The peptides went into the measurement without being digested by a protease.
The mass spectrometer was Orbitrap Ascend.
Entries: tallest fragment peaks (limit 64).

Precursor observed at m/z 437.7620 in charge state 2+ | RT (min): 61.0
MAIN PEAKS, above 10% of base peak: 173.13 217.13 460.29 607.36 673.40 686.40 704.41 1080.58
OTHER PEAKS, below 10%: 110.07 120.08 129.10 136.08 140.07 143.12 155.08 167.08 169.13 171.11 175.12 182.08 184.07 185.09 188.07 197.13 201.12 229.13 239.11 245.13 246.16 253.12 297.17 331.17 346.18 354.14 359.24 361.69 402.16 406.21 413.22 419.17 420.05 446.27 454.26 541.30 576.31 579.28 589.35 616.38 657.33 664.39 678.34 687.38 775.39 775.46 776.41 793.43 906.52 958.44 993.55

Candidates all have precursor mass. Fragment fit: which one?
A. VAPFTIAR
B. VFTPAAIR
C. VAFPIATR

A. The counts of b and y ions that match are 7 for A, 3 for B and 5 for C.

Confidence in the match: 99%
Peaks accounted for: 120.08 -> imm F, 143.12 -> a2, 171.11 -> b2, 175.12 -> y1, 217.13 -> int PF-CO, 229.13 -> y2-NH3, 245.13 -> int PF, 246.16 -> y2, 346.18 -> int PFT, 359.24 -> y3, 460.29 -> y4, 589.35 -> y5-H2O, 607.36 -> y5, 686.40 -> y6-H2O, 687.38 -> y6-NH3, 704.41 -> y6